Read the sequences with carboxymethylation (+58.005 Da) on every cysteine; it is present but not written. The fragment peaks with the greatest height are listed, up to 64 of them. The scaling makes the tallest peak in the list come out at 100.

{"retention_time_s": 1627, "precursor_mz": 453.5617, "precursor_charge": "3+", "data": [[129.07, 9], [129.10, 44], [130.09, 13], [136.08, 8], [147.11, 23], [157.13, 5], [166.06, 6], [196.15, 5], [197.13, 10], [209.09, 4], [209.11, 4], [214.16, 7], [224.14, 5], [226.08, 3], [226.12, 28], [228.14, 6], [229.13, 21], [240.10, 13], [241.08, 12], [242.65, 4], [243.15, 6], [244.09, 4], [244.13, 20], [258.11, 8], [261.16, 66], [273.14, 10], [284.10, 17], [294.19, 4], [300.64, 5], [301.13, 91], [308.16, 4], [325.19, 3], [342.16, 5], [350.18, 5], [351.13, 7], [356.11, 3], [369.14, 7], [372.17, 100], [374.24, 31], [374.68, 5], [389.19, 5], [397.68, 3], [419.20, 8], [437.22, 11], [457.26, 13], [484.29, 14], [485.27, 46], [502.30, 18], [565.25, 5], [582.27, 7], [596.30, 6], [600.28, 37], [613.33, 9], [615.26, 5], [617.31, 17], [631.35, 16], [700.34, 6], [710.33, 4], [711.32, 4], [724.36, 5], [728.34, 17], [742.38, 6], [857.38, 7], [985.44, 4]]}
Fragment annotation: y1 +K = 147.11 | y2 +N = 261.16 | y3 +I = 374.24 | y4 +Q = 502.30 | y5 +E = 631.35 | b2 +YH = 301.13 | b3 +A = 372.17 | b5 +ID = 600.28 | b5++ = 300.64 | b6 +Q = 728.34 | b7 +E = 857.38 | b8 +Q = 985.44 | y1-H2O = 129.10 | y1-NH3 = 130.09 | y2-H2O = 243.15 | y2-NH3 = 244.13 | y4-H2O = 484.29 | y5-H2O = 613.33 | y6-NH3 = 742.38 | b5-H2O = 582.27 | b6-H2O = 710.33 | b6-NH3 = 711.32 | a2 = 273.14 | a6 = 700.34 | int. HA = 209.11 | int. IN = 228.14 | int. QE-H2O = 240.10 | int. DQ = 244.09 | int. QE = 258.11 | int. HAID = 437.22 | imm(Y) = 136.08
Suggested sequence: YHAIDQEQINK, high, 99%
Calculated mass: 1357.6626 Da
Matched intensity: 67%
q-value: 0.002
Source protein: Uncharacterized protein (MEDL_48358, A0A8S3TQ41)
Measured neutral mass: 1357.663 Da
Residues the ladder does not order: Y1-H2, I4-D5

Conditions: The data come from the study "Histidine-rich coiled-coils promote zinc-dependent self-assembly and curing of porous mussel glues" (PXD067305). Organism of origin: Mytilus edulis. For digestion, trypsin was used. For these measurements the instrument was Orbitrap Fusion.